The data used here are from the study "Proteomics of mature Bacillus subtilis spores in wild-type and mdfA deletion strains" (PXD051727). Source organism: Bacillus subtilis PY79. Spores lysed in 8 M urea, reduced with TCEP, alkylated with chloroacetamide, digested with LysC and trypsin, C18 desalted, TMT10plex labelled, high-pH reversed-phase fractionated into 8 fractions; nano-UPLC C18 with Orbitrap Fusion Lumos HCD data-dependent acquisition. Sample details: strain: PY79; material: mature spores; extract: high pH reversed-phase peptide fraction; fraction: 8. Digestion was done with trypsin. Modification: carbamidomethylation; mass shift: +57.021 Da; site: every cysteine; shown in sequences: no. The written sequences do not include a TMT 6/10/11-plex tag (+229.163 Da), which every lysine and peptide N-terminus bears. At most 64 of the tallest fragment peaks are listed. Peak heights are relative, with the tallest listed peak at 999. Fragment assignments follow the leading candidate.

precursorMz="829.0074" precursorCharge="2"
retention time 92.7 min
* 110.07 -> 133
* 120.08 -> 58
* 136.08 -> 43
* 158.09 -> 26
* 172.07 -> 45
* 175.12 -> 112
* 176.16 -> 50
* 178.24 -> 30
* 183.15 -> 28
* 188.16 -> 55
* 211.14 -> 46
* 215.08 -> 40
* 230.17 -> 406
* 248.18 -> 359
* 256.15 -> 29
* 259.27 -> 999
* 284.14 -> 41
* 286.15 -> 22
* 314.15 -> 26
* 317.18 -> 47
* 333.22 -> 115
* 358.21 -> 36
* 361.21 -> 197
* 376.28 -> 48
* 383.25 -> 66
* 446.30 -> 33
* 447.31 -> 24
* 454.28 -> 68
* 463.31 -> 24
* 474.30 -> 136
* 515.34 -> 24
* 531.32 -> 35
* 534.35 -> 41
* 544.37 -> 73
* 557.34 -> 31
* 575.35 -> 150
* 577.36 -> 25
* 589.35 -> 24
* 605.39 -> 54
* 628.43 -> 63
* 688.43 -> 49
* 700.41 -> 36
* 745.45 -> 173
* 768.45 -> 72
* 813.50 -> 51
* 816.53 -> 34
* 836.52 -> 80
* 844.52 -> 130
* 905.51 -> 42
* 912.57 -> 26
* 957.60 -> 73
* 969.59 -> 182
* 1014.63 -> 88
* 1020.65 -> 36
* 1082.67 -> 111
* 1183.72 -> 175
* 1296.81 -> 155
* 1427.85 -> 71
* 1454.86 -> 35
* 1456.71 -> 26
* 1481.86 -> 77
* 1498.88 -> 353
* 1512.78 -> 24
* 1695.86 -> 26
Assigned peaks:
| m/z | ion |
|---|---|
| 158.09 | y1-NH3 |
| 175.12 | y1 |
| 230.17 | cleaved tag |
| 333.22 | a1 |
| 361.21 | b1 |
| 446.30 | a2 |
| 474.30 | b2 |
| 557.34 | b3-H2O |
| 575.35 | b3 |
| 688.43 | b4 |
| 700.41 | y7 |
| 745.45 | b5 |
| 813.50 | y8 |
| 816.53 | a6 |
| 844.52 | b6 |
| 912.57 | y9 |
| 957.60 | b7 |
| 969.59 | y10 |
| 1014.63 | b8 |
| 1082.67 | y11 |
| 1183.72 | y12 |
| 1296.81 | y13 |
Best candidate: MLTIGVLGLQGAVR
Assignment confidence: 0.99
Calculated mass: 1655.9959 Da | Mass error: +2.6 ppm | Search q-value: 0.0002 | Source protein: Pyridoxal 5'-phosphate synthase subunit PdxT (pdxT, P37528) | Protein's organism: Bacillus subtilis | Neutral mass: 1656.000 Da